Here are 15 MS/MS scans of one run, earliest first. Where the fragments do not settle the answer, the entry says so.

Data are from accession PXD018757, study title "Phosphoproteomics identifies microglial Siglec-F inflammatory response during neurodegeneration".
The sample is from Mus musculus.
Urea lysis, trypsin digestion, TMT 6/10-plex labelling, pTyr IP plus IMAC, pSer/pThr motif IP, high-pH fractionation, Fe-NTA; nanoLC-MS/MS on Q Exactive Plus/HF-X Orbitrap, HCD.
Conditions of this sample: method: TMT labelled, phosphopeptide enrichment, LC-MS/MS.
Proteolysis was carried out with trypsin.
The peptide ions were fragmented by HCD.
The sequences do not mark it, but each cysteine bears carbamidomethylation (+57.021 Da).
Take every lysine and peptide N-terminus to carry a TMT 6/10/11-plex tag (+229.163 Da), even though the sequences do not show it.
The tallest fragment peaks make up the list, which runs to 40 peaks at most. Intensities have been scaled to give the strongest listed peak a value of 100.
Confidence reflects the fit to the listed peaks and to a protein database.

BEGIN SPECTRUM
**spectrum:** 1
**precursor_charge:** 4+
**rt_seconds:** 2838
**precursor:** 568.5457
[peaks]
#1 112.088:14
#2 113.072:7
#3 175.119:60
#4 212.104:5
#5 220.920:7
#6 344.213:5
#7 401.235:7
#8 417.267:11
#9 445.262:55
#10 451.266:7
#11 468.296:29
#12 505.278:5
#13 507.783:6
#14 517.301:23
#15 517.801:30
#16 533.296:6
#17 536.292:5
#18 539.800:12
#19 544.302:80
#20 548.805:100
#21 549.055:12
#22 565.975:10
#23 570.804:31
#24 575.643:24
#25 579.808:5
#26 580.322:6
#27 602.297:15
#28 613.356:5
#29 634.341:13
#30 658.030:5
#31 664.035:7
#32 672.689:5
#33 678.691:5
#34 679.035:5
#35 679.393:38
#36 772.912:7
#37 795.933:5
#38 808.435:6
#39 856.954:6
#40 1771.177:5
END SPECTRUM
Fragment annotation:
y1 175.119
b3 445.262
y6 679.393
b11-H3PO4^2+ 570.804
y4 468.296
y9^2+ 517.301
imm. R-NH3 112.088
a3 417.267
y4-NH3 451.266
b9^2+ 507.783
y11-H3PO4^2+ 580.322
b2 344.213
b5 613.356
PN internal 212.104
PNPPV internal 505.278
b10^2+ 536.292
Candidate: GGTPAGSTRGS(ph)PTRPNPPVR
Conf.: 0.90
PTMs: phosphorylation on S11; Error: +2.3 ppm; Intensity explained: 44%

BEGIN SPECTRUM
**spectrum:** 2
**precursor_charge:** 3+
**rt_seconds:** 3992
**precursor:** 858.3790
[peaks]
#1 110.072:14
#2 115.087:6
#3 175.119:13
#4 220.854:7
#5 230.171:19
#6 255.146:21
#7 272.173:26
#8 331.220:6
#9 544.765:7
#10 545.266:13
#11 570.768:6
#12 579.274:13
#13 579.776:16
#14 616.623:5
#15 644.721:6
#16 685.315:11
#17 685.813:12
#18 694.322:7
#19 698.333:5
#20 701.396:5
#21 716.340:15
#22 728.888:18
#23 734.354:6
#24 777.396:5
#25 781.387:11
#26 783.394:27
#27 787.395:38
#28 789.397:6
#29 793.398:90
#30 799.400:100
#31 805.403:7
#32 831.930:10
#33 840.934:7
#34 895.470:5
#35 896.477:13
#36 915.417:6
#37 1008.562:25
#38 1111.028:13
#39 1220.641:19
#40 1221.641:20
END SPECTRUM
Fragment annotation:
y2 272.173
y9 1008.562
y2-NH3 255.146
y11 isotope 1221.641
y11 1220.641
cleaved tag 230.171
b5-H2O 716.340
imm. H 110.072
y1 175.119
y12-NH3^2+ 685.813
y12-H2O^2+ 685.315
b8-H3PO4^2+ 544.765
y12^2+ 694.322
b1 331.220
b5 734.354
y6 701.396
y8 895.470
Candidate: TNSSDS(ph)ERS(ph)PDLGHSTQIPR
Conf.: 0.85
Runners-up: other, 0.15
PTMs: phosphorylation on S6 and phosphorylation on S9; Error: -0.3 ppm; Intensity explained: 35%

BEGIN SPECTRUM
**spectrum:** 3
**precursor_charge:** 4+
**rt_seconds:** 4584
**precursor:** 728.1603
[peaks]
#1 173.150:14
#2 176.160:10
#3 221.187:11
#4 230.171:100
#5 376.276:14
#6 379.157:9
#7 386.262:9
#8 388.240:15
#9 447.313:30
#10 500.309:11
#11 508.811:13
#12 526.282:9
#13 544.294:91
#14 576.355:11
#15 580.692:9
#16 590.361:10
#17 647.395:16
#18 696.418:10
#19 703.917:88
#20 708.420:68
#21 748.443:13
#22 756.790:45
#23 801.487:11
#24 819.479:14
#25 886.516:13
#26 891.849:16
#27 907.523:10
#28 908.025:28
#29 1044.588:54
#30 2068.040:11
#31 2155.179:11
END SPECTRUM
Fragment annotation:
cleaved tag 230.171
b4-H3PO4 544.294
y8 1044.588
y15^3+ 756.790
y2 447.313
y4 647.395
b2 388.240
y6 819.479
y1 376.276
y5 748.443
y3 576.355
y11^2+ 801.487
y13^2+ 907.523
Candidate: SASS(ph)PKPDTKVPQATAEAK
Conf.: 0.70
Runners-up: SAS(ph)SPKPDTKVPQATAEAK, 0.20
Positional isomers that this scan does not fully resolve.

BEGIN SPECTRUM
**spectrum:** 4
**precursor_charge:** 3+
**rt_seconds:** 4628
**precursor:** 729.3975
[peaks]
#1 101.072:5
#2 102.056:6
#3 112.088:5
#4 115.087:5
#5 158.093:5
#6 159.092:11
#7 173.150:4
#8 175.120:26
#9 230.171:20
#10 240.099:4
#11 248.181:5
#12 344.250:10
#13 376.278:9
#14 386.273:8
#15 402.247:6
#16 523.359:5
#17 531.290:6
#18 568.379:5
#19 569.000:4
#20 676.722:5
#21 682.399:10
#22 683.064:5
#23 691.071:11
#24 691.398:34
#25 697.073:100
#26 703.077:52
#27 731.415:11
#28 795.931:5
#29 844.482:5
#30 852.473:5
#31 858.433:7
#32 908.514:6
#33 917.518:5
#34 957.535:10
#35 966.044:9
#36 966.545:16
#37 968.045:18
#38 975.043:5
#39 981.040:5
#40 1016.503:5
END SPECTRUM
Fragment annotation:
y1 175.120
cleaved tag 230.171
b1 386.273
y7 858.433
y3 402.247
imm. E 102.056
y4 531.290
b3-H3PO4 568.379
imm. R-NH3 112.088
y1-NH3 158.093
imm. Q 101.072
y9 1016.503
Candidate: RIS(ph)FKGTPTEEQVR
Conf.: 0.95
PTMs: phosphorylation on S3; Error: +2.0 ppm; Intensity explained: 22%

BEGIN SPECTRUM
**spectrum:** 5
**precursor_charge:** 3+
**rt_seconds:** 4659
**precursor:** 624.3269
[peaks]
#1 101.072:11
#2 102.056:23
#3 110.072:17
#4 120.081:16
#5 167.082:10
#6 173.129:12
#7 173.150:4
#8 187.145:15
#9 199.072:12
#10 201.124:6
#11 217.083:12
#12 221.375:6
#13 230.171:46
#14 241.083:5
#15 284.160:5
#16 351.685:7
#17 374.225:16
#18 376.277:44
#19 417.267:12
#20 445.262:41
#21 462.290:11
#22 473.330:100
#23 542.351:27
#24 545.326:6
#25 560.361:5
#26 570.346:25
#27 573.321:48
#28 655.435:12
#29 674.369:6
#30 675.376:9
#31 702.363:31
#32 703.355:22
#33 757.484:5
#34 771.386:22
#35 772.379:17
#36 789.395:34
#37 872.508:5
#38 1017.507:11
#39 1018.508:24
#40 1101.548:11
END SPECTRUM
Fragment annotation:
y2 473.330
b4 573.321
cleaved tag 230.171
y1 376.277
b3 445.262
b6 789.395
b5 702.363
y3-H3PO4 542.351
imm. E 102.056
b6-H2O 771.386
b2 374.225
a3 417.267
y4-H3PO4 655.435
SL-CO internal 173.129
ES internal 217.083
ES-H2O internal 199.072
imm. Q 101.072
b8 1017.507
SL internal 201.124
a5 674.369
a4 545.326
Candidate: GSAQESLDTIS(ph)PK
Conf.: 0.90
Runners-up: GSAQESLDT(ph)ISPK, 0.10
Positional isomers that this scan does not fully resolve.
PTMs: phosphorylation on S11; Error: +5.2 ppm; Intensity explained: 71%

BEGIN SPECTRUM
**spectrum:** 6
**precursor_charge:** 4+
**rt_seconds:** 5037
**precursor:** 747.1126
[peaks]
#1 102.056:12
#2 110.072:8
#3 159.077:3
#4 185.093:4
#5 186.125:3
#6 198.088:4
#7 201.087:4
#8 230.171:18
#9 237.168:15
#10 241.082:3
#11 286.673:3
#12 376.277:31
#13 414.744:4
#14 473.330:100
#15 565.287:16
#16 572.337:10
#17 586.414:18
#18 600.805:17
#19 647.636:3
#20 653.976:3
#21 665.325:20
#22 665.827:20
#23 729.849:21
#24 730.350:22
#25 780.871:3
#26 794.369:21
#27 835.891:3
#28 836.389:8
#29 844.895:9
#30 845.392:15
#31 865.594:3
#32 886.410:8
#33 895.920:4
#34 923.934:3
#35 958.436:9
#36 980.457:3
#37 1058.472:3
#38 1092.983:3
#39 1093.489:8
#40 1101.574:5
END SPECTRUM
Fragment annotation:
y2 473.330
y1 376.277
b11^2+ isotope 730.350
b11^2+ 729.849
b12^2+ 794.369
b10^2+ isotope 665.827
b10^2+ 665.325
cleaved tag 230.171
y3 586.414
b9^2+ 600.805
b8^2+ 565.287
y2^2+ 237.168
b13^2+ isotope 845.392
imm. E 102.056
b3 572.337
b13^2+ 844.895
b16-H3PO4^2+ 958.436
b14-H3PO4^2+ 886.410
AE internal 201.087
SP internal 185.093
b18-H3PO4^2+ 1058.472
b13-H2O^2+ 835.891
SA internal 159.077
b3^2+ 286.673
Candidate: RADNCSPVAEEETT(ph)GSAESVLPK
Conf.: 0.40
Runners-up: RADNCSPVAEEETTGS(ph)AESVLPK, 0.30; RADNCSPVAEEET(ph)TGSAESVLPK, 0.25
Positional isomers that this scan does not fully resolve.

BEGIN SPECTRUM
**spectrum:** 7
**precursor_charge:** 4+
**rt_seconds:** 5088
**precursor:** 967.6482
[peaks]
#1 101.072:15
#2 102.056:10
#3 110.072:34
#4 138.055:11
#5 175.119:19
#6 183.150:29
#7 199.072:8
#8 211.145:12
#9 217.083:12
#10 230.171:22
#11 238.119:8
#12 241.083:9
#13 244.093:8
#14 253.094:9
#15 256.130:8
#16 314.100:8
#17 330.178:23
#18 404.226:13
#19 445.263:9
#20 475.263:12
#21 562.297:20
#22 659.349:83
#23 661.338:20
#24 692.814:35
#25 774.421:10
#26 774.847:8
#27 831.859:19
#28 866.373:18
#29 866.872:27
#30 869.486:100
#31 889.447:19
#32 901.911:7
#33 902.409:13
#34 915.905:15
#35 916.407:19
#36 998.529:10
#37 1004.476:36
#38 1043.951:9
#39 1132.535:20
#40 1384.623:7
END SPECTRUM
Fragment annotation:
y9 869.486
y7 659.349
b7 1004.476
b10^2+ 692.814
imm. H 110.072
PL-CO internal 183.150
b13-H3PO4^2+ isotope 866.872
y7^2+ 330.178
cleaved tag 230.171
b4 661.338
b8 1132.535
y6 562.297
b14-H3PO4^2+ isotope 916.407
b6 889.447
y1 175.119
b12^2+ 831.859
b13-H3PO4^2+ 866.373
imm. Q 101.072
b14-H3PO4^2+ 915.905
y4 404.226
SE internal 217.083
PL internal 211.145
y5 475.263
imm. E 102.056
y10 998.529
b5 774.421
HD internal 253.094
b2 445.263
DQ internal 244.093
SE-H2O internal 199.072
PSA internal 256.130
PSA-H2O internal 238.119
b10 1384.623
Candidate: SQSELDDQHDYDS(ph)VASDEDT(ph)DQEPLPSAGATR
Conf.: 0.50
Runners-up: SQSELDDQHDYDS(ph)VAS(ph)DEDTDQEPLPSAGATR, 0.40
Positional isomers that this scan does not fully resolve.

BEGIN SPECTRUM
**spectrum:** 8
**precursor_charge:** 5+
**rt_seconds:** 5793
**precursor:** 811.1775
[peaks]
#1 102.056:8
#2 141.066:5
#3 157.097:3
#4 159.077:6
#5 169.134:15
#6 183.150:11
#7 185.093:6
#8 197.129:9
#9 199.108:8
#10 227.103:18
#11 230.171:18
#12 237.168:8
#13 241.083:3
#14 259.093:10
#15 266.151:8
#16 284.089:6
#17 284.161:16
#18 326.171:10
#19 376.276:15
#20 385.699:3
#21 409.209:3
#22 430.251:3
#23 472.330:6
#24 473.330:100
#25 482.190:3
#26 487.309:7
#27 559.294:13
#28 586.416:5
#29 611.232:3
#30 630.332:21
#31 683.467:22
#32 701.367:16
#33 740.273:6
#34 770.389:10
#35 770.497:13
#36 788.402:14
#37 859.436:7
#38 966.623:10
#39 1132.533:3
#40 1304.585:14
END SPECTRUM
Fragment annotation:
y2 473.330
y4 683.467
b4 630.332
cleaved tag 230.171
EP internal 227.103
PVS internal 284.161
b5 701.367
PV-CO internal 169.134
y1 376.276
b12 1304.585
b6 788.402
b3 559.294
y5 770.497
y7 966.623
b6-H2O 770.389
PEV internal 326.171
EE internal 259.093
PV internal 197.129
y2^2+ 237.168
imm. E 102.056
PVS-H2O internal 266.151
EP-CO internal 199.108
b7 859.436
AS internal 159.077
PS internal 185.093
AS-H2O internal 141.066
y3 586.416
EE-H2O internal 241.083
b2 430.251
PS-CO internal 157.097
b10 1132.533
Candidate: AEEAASASADGDPSGEEEEPEVTSS(ph)DTGAPVSPLPK
Conf.: 0.20
Runners-up: AEEAASASADGDPSGEEEEPEVTS(ph)SDTGAPVSPLPK, 0.20; AEEAASASADGDPS(ph)GEEEEPEVTSSDTGAPVSPLPK, 0.20; AEEAASASADGDPSGEEEEPEVTSSDT(ph)GAPVSPLPK, 0.15; other, 0.25
Positional isomers that this scan does not fully resolve.

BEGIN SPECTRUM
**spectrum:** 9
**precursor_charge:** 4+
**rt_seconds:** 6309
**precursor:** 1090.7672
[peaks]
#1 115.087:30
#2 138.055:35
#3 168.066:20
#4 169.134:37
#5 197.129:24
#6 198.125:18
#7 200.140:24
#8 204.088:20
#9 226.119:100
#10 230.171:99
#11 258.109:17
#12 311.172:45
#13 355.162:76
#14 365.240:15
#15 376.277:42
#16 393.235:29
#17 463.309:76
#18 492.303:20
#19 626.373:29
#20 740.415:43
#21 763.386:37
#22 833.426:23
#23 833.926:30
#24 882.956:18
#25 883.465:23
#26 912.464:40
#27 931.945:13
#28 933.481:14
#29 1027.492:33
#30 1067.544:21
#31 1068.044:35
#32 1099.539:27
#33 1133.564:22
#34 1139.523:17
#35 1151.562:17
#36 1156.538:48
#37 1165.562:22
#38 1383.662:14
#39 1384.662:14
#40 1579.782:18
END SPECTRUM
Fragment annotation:
PQ internal 226.119
cleaved tag 230.171
y2 463.309
PQE internal 355.162
y8 1156.538
PVN internal 311.172
y4 740.415
y1 376.277
y6 912.464
PV-CO internal 169.134
b5-H3PO4 763.386
y7 1027.492
b11-H3PO4^2+ isotope 833.926
b1 393.235
y3 626.373
b16-H3PO4^2+ 1099.539
PV internal 197.129
b11-H3PO4^2+ 833.426
b12-H3PO4^2+ isotope 883.465
b2 492.303
y12 1579.782
b12-H3PO4^2+ 882.956
PQ-CO internal 198.125
QE internal 258.109
a1 365.240
y10 isotope 1384.662
y10 1383.662
b13-H3PO4^2+ 933.481
b12^2+ 931.945
Candidate: YVS(ph)SDGTEKEEVTM(ox)QGMPQEPVNIEDGDNYSK
Conf.: 0.45
Runners-up: YVSS(ph)DGTEKEEVTM(ox)QGMPQEPVNIEDGDNYSK, 0.35; YVS(ph)SDGTEKEEVTMQGM(ox)PQEPVNIEDGDNYSK, 0.15; YVSSDGT(ph)EKEEVTM(ox)QGMPQEPVNIEDGDNYSK, 0.05
Positional isomers that this scan does not fully resolve.

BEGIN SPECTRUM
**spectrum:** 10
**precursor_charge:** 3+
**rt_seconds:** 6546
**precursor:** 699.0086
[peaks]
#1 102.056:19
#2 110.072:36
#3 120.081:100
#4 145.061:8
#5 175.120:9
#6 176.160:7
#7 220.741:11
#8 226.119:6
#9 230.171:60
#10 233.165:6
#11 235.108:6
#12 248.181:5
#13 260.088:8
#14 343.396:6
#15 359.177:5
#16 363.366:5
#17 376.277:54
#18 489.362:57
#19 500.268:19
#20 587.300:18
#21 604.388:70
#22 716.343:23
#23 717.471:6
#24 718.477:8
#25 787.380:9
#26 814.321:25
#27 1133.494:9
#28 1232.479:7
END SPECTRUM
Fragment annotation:
imm. F 120.081
y3 604.388
cleaved tag 230.171
y2 489.362
y1 376.277
b5 814.321
b5-H3PO4 716.343
imm. E 102.056
b3-H3PO4 500.268
b4-H3PO4 587.300
b10-H3PO4 1133.494
b6-H3PO4 787.380
SG internal 145.061
SGD internal 260.088
y4 717.471
Candidate: SNS(ph)SEASSGDFLDLK
Conf.: 0.55
Runners-up: S(ph)NSSEASSGDFLDLK, 0.35; SNSS(ph)EASSGDFLDLK, 0.10
Positional isomers that this scan does not fully resolve.

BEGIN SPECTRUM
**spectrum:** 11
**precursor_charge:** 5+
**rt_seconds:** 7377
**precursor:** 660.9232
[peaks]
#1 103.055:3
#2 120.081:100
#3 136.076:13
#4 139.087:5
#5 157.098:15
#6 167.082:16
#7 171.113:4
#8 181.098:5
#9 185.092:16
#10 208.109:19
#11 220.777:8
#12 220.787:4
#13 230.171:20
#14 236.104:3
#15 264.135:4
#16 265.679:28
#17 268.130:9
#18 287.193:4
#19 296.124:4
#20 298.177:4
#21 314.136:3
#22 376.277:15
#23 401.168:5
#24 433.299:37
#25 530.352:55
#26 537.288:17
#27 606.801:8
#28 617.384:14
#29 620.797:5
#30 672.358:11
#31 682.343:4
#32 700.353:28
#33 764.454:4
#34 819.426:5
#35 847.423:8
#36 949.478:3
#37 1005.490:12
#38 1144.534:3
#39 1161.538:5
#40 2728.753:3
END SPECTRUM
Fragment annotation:
imm. F 120.081
y3 530.352
y2 433.299
b4 700.353
y3^2+ 265.679
cleaved tag 230.171
b3 537.288
SP-H2O internal 167.082
SP internal 185.092
y1 376.277
SP-CO internal 157.098
y4 617.384
imm. Y 136.076
b7 1005.490
a4 672.358
b5 847.423
b9-H3PO4 1161.538
PSES internal 401.168
a5 819.426
y5 764.454
b4-H2O 682.343
b1 287.193
PSE-H2O internal 296.124
PLS internal 298.177
PSE internal 314.136
Candidate: GYSYFTGSS(ph)PPLSPSTPSESPTFSPGK
Conf.: 0.35
Runners-up: GYSYFTGSSPPLSPSTPSES(ph)PTFSPGK, 0.20; GYSYFTGSSPPLS(ph)PSTPSESPTFSPGK, 0.10; GYSYFTGS(ph)SPPLSPSTPSESPTFSPGK, 0.10; other, 0.25
Positional isomers that this scan does not fully resolve.

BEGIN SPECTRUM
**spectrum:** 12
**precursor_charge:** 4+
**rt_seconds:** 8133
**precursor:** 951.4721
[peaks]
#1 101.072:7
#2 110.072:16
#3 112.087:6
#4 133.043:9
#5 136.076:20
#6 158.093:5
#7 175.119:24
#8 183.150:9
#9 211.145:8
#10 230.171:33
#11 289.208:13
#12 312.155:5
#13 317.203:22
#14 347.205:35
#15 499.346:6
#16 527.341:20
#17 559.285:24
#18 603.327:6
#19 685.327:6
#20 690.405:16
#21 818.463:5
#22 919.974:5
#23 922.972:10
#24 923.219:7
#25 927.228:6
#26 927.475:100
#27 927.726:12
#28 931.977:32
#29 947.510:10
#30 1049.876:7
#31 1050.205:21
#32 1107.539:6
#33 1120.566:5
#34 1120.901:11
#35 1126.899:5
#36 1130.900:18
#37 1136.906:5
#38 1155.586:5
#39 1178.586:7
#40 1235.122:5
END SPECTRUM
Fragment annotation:
y3 347.205
cleaved tag 230.171
y5 559.285
y1 175.119
b1 317.203
imm. Y 136.076
b3 527.341
imm. H 110.072
b4 690.405
a1 289.208
b6 947.510
imm. C(cam) 133.043
PL-CO internal 183.150
PL internal 211.145
imm. Q 101.072
a3 499.346
imm. R-NH3 112.087
b7 1107.539
y7-H3PO4 685.327
b5 818.463
y1-NH3 158.093
Candidate: SPLYQECLLAEAEGRPLREPGSSHLGS(ph)PDTAR
Conf.: 0.85
Runners-up: other, 0.15
PTMs: phosphorylation on S27; Error: +6.4 ppm; Intensity explained: 53%

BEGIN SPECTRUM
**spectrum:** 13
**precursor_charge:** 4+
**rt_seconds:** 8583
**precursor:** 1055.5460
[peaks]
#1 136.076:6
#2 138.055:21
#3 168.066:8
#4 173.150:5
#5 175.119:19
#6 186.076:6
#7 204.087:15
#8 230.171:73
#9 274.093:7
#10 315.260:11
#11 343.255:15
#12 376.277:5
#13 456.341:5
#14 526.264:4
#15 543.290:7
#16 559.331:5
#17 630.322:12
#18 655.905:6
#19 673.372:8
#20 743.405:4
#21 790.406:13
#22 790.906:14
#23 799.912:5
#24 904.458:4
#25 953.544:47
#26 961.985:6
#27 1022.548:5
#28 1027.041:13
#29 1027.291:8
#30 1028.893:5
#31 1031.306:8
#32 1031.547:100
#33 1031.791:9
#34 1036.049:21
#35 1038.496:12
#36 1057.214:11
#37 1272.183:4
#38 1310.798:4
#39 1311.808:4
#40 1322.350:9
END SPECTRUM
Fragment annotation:
cleaved tag 230.171
y9 953.544
y1 175.119
b1 343.255
b10-H3PO4^2+ isotope 790.906
b10-H3PO4^2+ 790.406
b7 1038.496
y6 630.322
a1 315.260
b4 673.372
y5 543.290
y10^2+ 655.905
imm. Y 136.076
b3 559.331
b12-H3PO4^2+ 904.458
y10 isotope 1311.808
y5-NH3 526.264
y7 743.405
y10 1310.798
Candidate: ISENYSDKS(ph)DVENADESSSSILKPLISPAAER
Conf.: 0.75
Runners-up: ISENYS(ph)DKSDVENADESSSSILKPLISPAAER, 0.10; other, 0.15
Positional isomers that this scan does not fully resolve.

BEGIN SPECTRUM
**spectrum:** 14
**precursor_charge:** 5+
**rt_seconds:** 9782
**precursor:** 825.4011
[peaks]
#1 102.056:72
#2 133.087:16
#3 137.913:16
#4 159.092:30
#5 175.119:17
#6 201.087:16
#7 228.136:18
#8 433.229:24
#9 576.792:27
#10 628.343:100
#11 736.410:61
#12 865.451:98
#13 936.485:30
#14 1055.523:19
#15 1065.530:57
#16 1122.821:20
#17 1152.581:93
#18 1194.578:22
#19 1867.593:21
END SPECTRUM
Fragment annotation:
y6 628.343
b5 865.451
y11 1152.581
imm. E 102.056
b4 736.410
b7 1065.530
b6 936.485
imm. W 159.092
y11^2+ 576.792
b8 1194.578
y10 1055.523
QV internal 228.136
y1 175.119
EA internal 201.087
Candidate: TLYEEAEEASDISQQVANLAIS(ph)PTTPGPSWPGDALR
Conf.: 0.45
Runners-up: TLYEEAEEASDISQQVANLAISPTT(ph)PGPSWPGDALR, 0.15; TLYEEAEEAS(ph)DISQQVANLAISPTTPGPSWPGDALR, 0.15; TLYEEAEEASDIS(ph)QQVANLAISPTTPGPSWPGDALR, 0.10; other, 0.15
Positional isomers that this scan does not fully resolve.

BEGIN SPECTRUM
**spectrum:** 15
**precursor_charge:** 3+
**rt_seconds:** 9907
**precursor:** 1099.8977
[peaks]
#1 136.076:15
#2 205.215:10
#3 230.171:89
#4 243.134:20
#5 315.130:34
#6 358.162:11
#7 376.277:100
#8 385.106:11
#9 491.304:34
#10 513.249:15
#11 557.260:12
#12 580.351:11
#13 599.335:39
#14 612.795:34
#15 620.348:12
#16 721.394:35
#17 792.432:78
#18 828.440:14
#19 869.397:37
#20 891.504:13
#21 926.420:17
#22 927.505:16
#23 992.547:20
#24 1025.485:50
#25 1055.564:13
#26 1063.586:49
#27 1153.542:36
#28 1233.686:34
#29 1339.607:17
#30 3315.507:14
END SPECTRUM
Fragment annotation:
y1 376.277
cleaved tag 230.171
y5 792.432
b8 1025.485
y8 1063.586
b4-H3PO4 599.335
b6 869.397
b9 1153.542
y4 721.394
QAD internal 315.130
y2 491.304
y10 1233.686
y7 992.547
LE internal 243.134
b11 1339.607
b7 926.420
b8-H3PO4 927.505
b7-H3PO4 828.440
b9-H3PO4 1055.564
y6 891.504
y3 620.348
DLE internal 358.162
Candidate: SNS(ph)VTAGVQADLELEGLAGLATVATEDK
Conf.: 0.60
Runners-up: S(ph)NSVTAGVQADLELEGLAGLATVATEDK, 0.25; SNSVT(ph)AGVQADLELEGLAGLATVATEDK, 0.15
Positional isomers that this scan does not fully resolve.